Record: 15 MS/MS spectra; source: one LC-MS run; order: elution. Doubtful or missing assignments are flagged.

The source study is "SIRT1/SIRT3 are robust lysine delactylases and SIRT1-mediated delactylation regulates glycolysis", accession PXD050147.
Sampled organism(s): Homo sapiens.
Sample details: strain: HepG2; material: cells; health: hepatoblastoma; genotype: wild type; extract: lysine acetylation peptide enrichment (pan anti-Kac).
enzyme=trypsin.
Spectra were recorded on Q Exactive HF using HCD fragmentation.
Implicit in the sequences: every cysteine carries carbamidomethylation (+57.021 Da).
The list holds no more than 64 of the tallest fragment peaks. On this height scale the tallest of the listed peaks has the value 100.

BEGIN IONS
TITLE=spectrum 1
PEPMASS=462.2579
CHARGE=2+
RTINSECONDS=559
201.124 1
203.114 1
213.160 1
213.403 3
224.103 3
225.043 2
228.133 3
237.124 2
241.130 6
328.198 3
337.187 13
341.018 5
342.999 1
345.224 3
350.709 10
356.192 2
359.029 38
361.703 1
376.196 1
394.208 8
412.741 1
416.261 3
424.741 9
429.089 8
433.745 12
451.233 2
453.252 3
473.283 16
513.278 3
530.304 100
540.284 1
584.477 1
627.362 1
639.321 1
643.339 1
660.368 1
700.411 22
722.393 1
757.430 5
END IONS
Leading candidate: no reliable match
Observed mass: 922.501 Da

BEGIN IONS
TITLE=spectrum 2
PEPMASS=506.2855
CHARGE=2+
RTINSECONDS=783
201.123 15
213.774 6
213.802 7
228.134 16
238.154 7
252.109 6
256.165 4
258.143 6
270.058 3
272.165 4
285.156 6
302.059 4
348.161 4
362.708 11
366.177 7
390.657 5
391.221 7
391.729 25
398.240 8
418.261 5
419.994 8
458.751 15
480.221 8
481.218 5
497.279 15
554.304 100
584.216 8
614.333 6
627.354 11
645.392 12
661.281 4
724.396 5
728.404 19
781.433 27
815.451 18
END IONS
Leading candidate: no confident match
Observed mass: 1010.556 Da

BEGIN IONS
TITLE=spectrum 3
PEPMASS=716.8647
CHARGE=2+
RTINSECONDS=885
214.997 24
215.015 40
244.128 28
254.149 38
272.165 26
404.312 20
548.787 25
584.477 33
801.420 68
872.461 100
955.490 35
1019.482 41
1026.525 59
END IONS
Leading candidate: VTAAAM(ox)AGNK(ac)STPR - 90%
Species: Homo sapiens
Observed mass: 1431.715 Da
Matched peaks: 244.13 is TAA internal, 254.15 is b3-H2O, 272.17 is b3, 801.42 is y7, 872.46 is y8, 955.49 is y9-CH4SO, 1019.48 is y9

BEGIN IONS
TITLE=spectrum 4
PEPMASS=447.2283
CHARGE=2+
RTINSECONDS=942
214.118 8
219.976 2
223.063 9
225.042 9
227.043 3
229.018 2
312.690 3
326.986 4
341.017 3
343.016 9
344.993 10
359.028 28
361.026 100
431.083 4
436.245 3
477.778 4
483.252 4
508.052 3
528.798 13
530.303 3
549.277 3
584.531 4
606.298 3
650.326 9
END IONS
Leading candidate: unknown
Observed mass: 892.442 Da

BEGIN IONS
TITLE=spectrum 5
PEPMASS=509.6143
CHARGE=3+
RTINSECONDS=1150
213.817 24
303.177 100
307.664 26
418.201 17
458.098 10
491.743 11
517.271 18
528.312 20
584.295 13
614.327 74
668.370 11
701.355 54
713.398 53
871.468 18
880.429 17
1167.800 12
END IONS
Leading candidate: KGK(ac)TAQGLSPVDQR - 65%; or K(ac)GKTAQGLSPVDQR - 30%
The doubt is over which residue is modified.
Species: Homo sapiens
Observed mass: 1525.821 Da
Matched peaks, taking the likeliest candidate: 303.18 is y2, 307.66 is y5++, 418.20 is y3, 491.74 is y9-NH3++, 517.27 is y4, 528.31 is b5, 614.33 is y5, 701.36 is y6, 713.40 is b7, 871.47 is y8

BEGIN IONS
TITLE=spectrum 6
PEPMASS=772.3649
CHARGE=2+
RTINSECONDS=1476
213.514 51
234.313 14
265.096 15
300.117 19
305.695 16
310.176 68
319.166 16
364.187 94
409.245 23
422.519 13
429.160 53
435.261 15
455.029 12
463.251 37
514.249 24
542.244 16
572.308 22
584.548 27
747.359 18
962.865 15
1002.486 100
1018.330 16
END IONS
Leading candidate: SPDELPSAGGDGGK(ac)SK - 80%; or none of these - 20%
Observed mass: 1542.715 Da
Matched peaks: 300.12 is b3, 429.16 is b4, 514.25 is a5, 542.24 is b5, 747.36 is y8, 1002.49 is y11

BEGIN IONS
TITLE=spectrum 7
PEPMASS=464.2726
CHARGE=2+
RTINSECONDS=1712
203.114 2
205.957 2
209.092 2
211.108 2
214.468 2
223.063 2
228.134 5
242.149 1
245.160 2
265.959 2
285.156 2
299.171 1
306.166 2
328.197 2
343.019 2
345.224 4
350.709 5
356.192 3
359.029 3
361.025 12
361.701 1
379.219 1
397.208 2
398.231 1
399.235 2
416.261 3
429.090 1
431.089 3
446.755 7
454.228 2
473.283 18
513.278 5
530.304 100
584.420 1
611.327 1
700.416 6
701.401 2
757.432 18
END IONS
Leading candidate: unassigned
Observed mass: 926.531 Da

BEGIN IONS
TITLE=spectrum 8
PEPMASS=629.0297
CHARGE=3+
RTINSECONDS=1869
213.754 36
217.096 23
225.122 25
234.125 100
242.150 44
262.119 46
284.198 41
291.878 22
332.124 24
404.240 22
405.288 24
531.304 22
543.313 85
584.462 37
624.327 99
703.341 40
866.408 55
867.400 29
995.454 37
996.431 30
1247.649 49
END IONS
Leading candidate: not identified
Observed mass: 1884.067 Da

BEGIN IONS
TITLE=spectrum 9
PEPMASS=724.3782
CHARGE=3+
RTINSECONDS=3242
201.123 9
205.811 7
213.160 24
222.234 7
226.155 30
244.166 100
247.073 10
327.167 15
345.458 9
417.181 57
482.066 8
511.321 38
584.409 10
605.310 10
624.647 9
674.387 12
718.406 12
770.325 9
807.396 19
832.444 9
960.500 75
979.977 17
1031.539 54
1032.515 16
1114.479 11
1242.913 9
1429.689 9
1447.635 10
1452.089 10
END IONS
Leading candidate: unknown
Observed mass: 2170.113 Da

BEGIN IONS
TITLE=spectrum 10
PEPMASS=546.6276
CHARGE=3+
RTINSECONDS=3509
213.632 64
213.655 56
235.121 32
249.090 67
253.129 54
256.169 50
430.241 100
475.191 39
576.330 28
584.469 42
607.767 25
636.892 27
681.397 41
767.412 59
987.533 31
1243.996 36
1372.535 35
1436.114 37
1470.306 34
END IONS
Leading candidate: M(ox)EPITK(ac)ISHIPASR - 90%
Species: Homo sapiens
Observed mass: 1636.861 Da
Matched peaks: 249.09 is a2, 430.24 is y4, 576.33 is y10++, 681.40 is y12++, 767.41 is y7

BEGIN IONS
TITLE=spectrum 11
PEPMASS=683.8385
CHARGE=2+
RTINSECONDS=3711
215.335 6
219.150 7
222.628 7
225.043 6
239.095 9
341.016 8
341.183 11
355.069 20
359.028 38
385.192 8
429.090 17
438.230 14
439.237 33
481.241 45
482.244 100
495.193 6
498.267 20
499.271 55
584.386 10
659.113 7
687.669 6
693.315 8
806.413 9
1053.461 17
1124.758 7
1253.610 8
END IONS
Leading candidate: not identified
Observed mass: 1365.662 Da

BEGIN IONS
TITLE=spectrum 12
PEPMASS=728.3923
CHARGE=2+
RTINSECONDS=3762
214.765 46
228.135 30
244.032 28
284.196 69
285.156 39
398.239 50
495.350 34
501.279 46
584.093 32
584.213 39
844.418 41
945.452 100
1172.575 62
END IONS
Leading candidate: LK(ac)NITLDDASAPR - 90%
Species: Homo sapiens
Observed mass: 1454.770 Da
Matched peaks: 228.14 is NI internal, 284.20 is b2, 285.16 is K(ac)N internal, 398.24 is b3, 501.28 is y5, 844.42 is y8, 945.45 is y9, 1172.58 is y11

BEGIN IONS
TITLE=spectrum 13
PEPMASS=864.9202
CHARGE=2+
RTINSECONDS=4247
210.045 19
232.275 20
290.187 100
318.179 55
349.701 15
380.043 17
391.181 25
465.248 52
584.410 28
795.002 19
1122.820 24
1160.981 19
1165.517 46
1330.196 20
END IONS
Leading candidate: K(ac)FFVSCNVQSVDEK - 80%; or none of these - 20%
Observed mass: 1727.826 Da
Matched peaks: 290.19 is a2, 318.18 is b2, 391.18 is y3, 465.25 is b3, 1165.52 is y10

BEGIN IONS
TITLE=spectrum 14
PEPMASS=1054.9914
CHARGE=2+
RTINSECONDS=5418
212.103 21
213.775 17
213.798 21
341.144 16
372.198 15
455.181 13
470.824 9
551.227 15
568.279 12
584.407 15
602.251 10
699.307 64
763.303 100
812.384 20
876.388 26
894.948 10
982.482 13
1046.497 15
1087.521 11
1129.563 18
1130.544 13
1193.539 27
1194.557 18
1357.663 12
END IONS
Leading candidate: no peptide assigned
Observed mass: 2107.968 Da

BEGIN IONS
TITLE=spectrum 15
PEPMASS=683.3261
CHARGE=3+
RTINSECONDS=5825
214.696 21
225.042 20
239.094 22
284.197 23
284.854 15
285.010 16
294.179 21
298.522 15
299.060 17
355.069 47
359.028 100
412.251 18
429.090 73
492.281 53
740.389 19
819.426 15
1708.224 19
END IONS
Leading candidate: LK(ac)QMFGNADM(ox)NTFPTFK - 65%; or LK(ac)QM(ox)FGNADMNTFPTFK - 20%
The doubt is over which residue is modified.
Species: Homo sapiens
Observed mass: 2046.956 Da
Matched peaks, taking the likeliest candidate: 284.20 is b2, 294.18 is y2, 412.25 is b3, 492.28 is y4, 740.39 is y6